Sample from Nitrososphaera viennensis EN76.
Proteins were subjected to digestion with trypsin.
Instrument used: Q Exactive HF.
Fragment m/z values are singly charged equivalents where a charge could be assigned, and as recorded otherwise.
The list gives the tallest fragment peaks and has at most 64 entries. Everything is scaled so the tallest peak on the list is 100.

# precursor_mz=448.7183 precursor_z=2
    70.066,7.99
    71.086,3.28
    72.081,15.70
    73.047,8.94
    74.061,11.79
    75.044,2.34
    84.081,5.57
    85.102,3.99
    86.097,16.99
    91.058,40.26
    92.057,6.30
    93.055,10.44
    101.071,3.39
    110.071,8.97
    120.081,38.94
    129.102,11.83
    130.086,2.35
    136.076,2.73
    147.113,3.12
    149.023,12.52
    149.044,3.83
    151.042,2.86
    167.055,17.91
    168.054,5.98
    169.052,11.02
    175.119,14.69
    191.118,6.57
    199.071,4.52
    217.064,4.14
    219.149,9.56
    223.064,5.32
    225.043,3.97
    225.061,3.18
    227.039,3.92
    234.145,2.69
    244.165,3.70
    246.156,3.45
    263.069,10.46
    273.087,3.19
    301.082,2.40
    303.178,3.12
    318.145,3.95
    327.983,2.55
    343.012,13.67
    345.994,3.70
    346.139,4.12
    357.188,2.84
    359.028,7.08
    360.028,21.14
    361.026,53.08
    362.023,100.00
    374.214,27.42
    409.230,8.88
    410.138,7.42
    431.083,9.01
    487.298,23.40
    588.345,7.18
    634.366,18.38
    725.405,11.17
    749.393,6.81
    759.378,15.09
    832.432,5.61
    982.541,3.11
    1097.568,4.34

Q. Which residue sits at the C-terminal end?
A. Arginine (R).

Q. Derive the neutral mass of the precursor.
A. It is 895.422 Da, since (m/z − 1.00728) × 2 gives that value.

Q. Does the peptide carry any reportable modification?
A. Yep: oxidation on M1.

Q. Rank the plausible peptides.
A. M[Oxidation]DFIAQR
How sure: 99%
Could also be: none

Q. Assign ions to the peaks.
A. 120.081 -> imm(F), 374.214 -> y3, 487.298 -> y4, 634.366 -> y5, 86.097 -> imm(L/I), 175.119 -> y1, 263.069 -> b2, 410.138 -> b3, 749.393 -> y6, 199.071 -> b2-CH4SO, 346.139 -> b3-CH4SO, 101.071 -> imm(Q), 303.178 -> y2, 357.188 -> y3-NH3

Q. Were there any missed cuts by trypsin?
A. Zero missed sites.

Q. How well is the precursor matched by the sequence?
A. We calculate m/z 448.7184, so the error is -0.2 ppm.

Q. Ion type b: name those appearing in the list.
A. b2 and b3.

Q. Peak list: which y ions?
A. y1, y2, y3, y4, y5 and y6.